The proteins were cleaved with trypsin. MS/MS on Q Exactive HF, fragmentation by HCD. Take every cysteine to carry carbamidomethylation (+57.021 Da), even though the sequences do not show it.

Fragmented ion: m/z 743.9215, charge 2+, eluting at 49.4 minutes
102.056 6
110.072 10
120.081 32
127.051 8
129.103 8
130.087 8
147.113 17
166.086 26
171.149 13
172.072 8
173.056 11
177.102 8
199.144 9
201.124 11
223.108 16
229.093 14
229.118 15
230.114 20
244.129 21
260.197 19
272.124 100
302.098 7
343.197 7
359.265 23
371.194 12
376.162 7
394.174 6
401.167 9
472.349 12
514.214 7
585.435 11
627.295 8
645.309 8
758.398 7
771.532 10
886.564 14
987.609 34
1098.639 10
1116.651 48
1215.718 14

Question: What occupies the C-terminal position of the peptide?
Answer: Lysine, written K.

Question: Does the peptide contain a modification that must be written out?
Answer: No, nothing to report.

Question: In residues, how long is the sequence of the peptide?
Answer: Residue count: 14.

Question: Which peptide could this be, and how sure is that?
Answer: GDVVETDSVLIVLK [99%]

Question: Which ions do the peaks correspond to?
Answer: 272.124 b3, 1116.651 y10, 987.609 y9, 359.265 y3, 244.129 a3, 260.197 y2, 147.113 y1, 229.118 int VE, 1215.718 y11, 886.564 y8, 171.149 int VV-CO, 472.349 y4, 371.194 b4, 173.056 b2, 585.435 y5, 201.124 int VE-CO, 771.532 y7, 1098.639 y10-H2O, 199.144 int VV, 129.103 y1-H2O, 130.087 y1-NH3, 343.197 a4, 102.056 Imm-E

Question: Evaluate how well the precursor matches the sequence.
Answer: The calculated value is m/z 743.9218, and the resulting error is -0.4 ppm.